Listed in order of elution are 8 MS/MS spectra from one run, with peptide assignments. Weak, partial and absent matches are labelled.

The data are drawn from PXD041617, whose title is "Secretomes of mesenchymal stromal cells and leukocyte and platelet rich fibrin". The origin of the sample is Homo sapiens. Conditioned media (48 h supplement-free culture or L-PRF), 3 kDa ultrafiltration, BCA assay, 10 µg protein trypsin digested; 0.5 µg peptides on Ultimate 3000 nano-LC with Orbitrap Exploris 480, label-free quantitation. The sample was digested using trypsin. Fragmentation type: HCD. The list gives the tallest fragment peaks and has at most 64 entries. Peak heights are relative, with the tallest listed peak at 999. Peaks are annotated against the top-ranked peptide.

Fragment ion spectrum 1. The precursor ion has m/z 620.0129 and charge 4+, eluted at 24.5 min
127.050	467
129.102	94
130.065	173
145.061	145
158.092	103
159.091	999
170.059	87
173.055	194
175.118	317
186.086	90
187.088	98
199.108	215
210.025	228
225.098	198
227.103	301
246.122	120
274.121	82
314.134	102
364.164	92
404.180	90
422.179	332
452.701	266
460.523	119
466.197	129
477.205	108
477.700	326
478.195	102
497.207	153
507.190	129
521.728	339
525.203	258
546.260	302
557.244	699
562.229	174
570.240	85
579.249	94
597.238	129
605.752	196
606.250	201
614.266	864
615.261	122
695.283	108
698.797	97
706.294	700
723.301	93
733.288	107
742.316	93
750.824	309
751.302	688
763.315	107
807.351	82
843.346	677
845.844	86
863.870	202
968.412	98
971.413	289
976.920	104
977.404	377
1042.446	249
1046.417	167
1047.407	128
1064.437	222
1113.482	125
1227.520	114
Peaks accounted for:
* 145.061 = a2
* 158.092 = y1-NH3
* 159.091 = W immonium
* 173.055 = b2
* 175.118 = y1
* 186.086 = int(NA)
* 199.108 = int(PE-CO)
* 225.098 = int(SH)
* 227.103 = int(PE)
* 246.122 = int(SW-CO)
* 274.121 = int(SW)
* 314.134 = int(PES)
* 364.164 = int(HPE)
* 422.179 = y6 2+
* 477.205 = y7-H2O 2+
* 477.700 = y7-NH3 2+
* 497.207 = a5
* 507.190 = b5-H2O
* 521.728 = y8 2+
* 525.203 = b5
* 546.260 = y4
* 557.244 = y9 2+
* 605.752 = y10-NH3 2+
* 606.250 = y10-NH3 2+ M+1
* 614.266 = y10 2+
* 698.797 = y11-NH3 2+
* 706.294 = y5
* 723.301 = a7
* 733.288 = b7-H2O
* 742.316 = y12-NH3 2+
* 750.824 = y12 2+
* 751.302 = b7
* 807.351 = y20 3+
* 843.346 = y6
* 863.870 = y14 2+
* 968.412 = y16-NH3 2+
* 971.413 = y7
* 976.920 = y16 2+
* 977.404 = b9
* 1042.446 = y8
* 1046.417 = b10-H2O
* 1047.407 = b10-NH3
* 1064.437 = b10
* 1113.482 = y9
* 1227.520 = y10
Proposed peptide: GDQSHPEPESWNAAQHC[Carbamidomethyl]QQDR (very high)
Peptide ends: one end was not made by the enzyme

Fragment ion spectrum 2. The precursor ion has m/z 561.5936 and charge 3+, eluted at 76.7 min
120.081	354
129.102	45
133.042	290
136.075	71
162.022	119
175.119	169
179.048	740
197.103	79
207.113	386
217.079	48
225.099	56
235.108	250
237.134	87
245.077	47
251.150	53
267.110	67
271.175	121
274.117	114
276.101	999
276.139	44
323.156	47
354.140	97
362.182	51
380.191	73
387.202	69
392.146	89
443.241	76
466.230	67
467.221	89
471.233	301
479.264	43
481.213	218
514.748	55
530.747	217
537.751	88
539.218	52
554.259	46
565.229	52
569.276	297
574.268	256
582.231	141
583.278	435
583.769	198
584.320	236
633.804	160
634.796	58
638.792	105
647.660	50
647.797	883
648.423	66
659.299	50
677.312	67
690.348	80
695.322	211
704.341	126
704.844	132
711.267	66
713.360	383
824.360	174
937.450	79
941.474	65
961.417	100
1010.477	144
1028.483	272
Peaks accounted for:
* 120.081 = F immonium
* 133.042 = C(cam) immonium
* 179.048 = y1
* 197.103 = int(SH-CO)
* 207.113 = a2
* 225.099 = int(SH)
* 235.108 = b2
* 237.134 = int(VH)
* 251.150 = int(HL)
* 267.110 = int(HE)
* 276.101 = y2
* 354.140 = int(SHE)
* 362.182 = int(HLE-H2O)
* 380.191 = int(HLE)
* 443.241 = a4
* 467.221 = int(SHEL)
* 471.233 = b4
* 479.264 = int(VHLE)
* 514.748 = b9 2+
* 574.268 = b10-H2O 2+
* 582.231 = int(PMSHE)
* 583.278 = b10 2+
* 584.320 = b5
* 638.792 = b11-H2O 2+
* 647.797 = b11 2+
* 695.322 = int(PMSHEL)
* 704.341 = b12 2+
* 704.844 = b12 2+ M+1
* 713.360 = b6
* 1010.477 = b9-H2O
* 1028.483 = b9
Proposed peptide: SFVHLEPMSHELPC[Carbamidomethyl] (very high)
Peptide ends: one end was not made by the enzyme

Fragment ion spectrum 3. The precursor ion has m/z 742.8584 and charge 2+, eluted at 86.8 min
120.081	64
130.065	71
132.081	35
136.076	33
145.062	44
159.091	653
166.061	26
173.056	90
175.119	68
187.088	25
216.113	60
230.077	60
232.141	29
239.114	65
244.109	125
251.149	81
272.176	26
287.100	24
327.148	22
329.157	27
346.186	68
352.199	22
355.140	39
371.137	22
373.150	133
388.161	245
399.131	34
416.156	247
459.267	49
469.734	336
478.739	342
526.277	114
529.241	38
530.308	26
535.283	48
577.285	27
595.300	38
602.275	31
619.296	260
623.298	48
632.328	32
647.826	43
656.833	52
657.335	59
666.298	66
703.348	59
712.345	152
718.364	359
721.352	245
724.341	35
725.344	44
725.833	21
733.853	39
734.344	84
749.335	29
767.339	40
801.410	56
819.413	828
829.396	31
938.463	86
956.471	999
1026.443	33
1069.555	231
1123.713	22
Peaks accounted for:
* 145.062 = a1
* 159.091 = W immonium
* 173.056 = b1
* 175.119 = y1
* 216.113 = int(GW-CO)
* 230.077 = b2
* 232.141 = y2
* 239.114 = int(HT)
* 244.109 = int(GW)
* 251.149 = int(IH)
* 329.157 = y3-NH3
* 346.186 = y3
* 352.199 = int(IHT)
* 388.161 = a3
* 416.156 = b3
* 459.267 = y4
* 469.734 = y8-H2O 2+
* 478.739 = y8 2+
* 526.277 = y9-H2O 2+
* 529.241 = b4
* 535.283 = y9 2+
* 602.275 = y5-NH3
* 619.296 = y5
* 647.826 = y11-H2O 2+
* 656.833 = y11 2+
* 657.335 = y11 2+ M+1
* 666.298 = b5
* 718.364 = y6
* 733.853 = p-H2O 2+
* 734.344 = p-NH3 2+
* 749.335 = b6-H2O
* 767.339 = b6
* 801.410 = y7-H2O
* 819.413 = y7
* 938.463 = y8-H2O
* 956.471 = y8
* 1026.443 = b8
* 1069.555 = y9
Proposed peptide: [Carbamyl]-EGWIHTVC[Carbamidomethyl]INGR (high)

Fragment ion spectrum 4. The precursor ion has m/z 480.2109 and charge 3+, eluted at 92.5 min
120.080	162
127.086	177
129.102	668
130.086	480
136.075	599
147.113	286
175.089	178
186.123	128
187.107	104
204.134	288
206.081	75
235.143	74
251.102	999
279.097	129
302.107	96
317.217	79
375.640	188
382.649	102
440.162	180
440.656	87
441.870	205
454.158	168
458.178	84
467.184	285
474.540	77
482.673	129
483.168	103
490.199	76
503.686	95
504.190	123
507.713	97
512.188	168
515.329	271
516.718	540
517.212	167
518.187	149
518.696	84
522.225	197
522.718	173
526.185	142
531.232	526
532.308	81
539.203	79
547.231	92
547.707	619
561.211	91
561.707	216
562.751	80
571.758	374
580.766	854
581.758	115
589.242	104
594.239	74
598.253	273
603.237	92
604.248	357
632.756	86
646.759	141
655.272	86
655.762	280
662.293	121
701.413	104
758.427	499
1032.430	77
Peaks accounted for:
* 120.080 = F immonium
* 129.102 = y1-H2O
* 130.086 = y1-NH3
* 136.075 = Y immonium
* 147.113 = y1
* 186.123 = y2-H2O
* 187.107 = y2-NH3
* 204.134 = y2
* 251.102 = a2
* 279.097 = b2
* 317.217 = y3
* 441.870 = y12 3+
* 522.225 = y10-H2O 2+
* 522.718 = y10-NH3 2+
* 531.232 = y10 2+
* 532.308 = y6
* 571.758 = y11-H2O 2+
* 580.766 = y11 2+
* 662.293 = y12 2+
Proposed peptide: DYVSQFEGSALGK + a calcium ion in place of two protons (+37.947 Da) (site open) (high)

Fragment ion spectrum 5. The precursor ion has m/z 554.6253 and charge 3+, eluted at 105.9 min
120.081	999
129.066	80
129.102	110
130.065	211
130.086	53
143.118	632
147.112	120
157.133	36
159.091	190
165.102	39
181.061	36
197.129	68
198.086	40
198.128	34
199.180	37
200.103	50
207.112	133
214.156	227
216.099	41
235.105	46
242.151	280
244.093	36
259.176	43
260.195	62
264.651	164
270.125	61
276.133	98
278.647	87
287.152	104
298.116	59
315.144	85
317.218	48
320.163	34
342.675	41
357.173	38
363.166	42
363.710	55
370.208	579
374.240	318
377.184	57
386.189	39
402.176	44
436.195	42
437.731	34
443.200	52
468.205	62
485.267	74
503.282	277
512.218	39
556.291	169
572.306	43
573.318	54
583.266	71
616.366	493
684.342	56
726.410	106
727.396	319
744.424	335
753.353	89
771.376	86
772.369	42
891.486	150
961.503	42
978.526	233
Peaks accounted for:
* 120.081 = F immonium
* 129.102 = y1-H2O
* 130.086 = y1-NH3
* 143.118 = a1
* 147.112 = y1
* 159.091 = W immonium
* 198.086 = int(QS-H2O)
* 200.103 = int(AQ)
* 214.156 = a2
* 216.099 = int(QS)
* 242.151 = b2
* 244.093 = int(EGG)
* 260.195 = y2
* 276.133 = int(FQ)
* 287.152 = int(QW-CO)
* 315.144 = int(QW)
* 317.218 = y3
* 363.166 = int(QSF)
* 363.710 = y7-H2O 2+
* 370.208 = b3
* 374.240 = y4
* 402.176 = int(WQS)
* 443.200 = int(QWQ)
* 485.267 = y5-H2O
* 503.282 = y5
* 556.291 = b4
* 616.366 = y6
* 684.342 = b5
* 726.410 = y7-H2O
* 727.396 = y7-NH3
* 744.424 = y7
* 771.376 = b6
* 891.486 = y8
* 961.503 = y9-NH3
* 978.526 = y9
Proposed peptide: [Carbamidomethyl]-IAQWQSFQLEGGLK (moderate)

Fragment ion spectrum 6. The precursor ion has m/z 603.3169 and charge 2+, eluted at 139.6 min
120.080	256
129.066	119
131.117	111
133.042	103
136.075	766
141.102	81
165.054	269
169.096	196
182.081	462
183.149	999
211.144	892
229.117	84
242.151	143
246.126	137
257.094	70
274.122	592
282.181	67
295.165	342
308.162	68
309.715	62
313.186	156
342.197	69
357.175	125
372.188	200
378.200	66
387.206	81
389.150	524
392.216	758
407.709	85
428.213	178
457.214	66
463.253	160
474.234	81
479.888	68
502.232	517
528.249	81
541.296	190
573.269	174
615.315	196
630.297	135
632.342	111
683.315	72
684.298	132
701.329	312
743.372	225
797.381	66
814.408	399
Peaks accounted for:
* 133.042 = C(cam) immonium
* 136.075 = Y immonium
* 141.102 = int(AP-CO)
* 169.096 = int(AP)
* 182.081 = y1
* 183.149 = int(PL-CO)
* 211.144 = int(PL)
* 229.117 = int(LD)
* 242.151 = int(LQ)
* 246.126 = a2
* 274.122 = b2
* 282.181 = int(APL)
* 295.165 = y2
* 313.186 = int(LQA)
* 357.175 = int(DLQ)
* 387.206 = b3
* 389.150 = int(C[Carbamidomethyl]LD)
* 392.216 = y3
* 428.213 = int(DLQA)
* 463.253 = y4
* 474.234 = a4
* 502.232 = b4
* 615.315 = b5
* 743.372 = b6
* 797.381 = b7-NH3
* 814.408 = b7
Proposed peptide: IC[Carbamidomethyl]LDLQAPLY (very high)
Peptide ends: one end was not made by the enzyme

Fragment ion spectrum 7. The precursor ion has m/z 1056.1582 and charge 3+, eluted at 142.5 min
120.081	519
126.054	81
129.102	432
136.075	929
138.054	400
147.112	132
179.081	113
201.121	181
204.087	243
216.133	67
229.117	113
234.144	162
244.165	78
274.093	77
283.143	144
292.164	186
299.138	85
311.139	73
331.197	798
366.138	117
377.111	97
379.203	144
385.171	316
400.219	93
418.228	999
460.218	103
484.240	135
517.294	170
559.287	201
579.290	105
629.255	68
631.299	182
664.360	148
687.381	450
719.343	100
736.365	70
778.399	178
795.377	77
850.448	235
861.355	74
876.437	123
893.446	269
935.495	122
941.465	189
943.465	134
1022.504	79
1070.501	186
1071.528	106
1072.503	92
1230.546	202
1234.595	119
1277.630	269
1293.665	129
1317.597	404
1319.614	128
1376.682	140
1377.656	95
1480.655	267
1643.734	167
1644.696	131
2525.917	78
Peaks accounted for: none
Proposed peptide: no reliable match

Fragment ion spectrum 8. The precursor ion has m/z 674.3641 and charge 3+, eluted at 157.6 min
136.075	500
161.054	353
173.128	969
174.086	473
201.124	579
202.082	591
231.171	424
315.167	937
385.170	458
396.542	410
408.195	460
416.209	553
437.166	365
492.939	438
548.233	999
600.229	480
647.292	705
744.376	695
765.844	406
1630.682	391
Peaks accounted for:
* 136.075 = Y immonium
* 174.086 = a2
* 202.082 = b2
* 231.171 = y2
* 315.167 = b3
* 385.170 = int(PGTE)
* 416.209 = b4
* 548.233 = int(PGTEY)
* 744.376 = b7
Proposed peptide: NSITLTNLTPGTEYVVSIV (high)
Peptide ends: one end was not made by the enzyme